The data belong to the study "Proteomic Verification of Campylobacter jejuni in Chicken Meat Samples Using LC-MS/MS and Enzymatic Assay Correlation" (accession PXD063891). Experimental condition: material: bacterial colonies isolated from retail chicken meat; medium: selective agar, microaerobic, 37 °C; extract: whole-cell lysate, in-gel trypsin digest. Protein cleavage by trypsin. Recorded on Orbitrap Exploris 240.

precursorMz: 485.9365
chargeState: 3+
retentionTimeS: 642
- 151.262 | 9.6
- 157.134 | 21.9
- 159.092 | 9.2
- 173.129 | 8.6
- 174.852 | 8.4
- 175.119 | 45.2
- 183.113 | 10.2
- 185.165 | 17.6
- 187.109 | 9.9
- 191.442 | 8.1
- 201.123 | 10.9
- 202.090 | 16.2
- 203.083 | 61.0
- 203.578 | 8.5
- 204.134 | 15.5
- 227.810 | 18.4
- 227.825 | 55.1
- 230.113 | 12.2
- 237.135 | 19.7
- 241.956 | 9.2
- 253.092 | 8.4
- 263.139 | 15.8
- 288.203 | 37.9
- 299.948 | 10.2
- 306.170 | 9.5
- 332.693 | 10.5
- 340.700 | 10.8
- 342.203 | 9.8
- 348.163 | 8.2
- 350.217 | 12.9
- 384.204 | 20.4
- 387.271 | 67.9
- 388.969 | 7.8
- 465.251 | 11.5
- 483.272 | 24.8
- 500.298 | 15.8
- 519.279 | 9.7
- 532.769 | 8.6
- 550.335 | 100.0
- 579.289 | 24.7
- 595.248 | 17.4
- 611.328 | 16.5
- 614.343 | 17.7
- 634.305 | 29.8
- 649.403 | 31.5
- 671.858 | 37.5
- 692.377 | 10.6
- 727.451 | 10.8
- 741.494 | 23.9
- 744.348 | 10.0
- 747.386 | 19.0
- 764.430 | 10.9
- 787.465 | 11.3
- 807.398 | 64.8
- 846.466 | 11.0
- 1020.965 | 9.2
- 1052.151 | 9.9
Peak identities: 175.119 y1 +R; 288.203 y2 +I; 387.271 y3 +V; 550.335 y4 +Y; 649.403 y5 +V; 764.430 y6 +D; 350.217 b3 +VLH; 465.251 b4 +D; 579.289 b6 +GG; 692.377 b7 +L; 807.398 b8 +D; 185.165 a2
Putative IDs: {"VLHDGGLDVYVIR": "99%"}
PTMs: none; Theoretical neutral mass: 1454.7882 Da; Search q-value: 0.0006; Observed mass: 1454.788 Da; Residues whose order the peaks leave open: V1-H3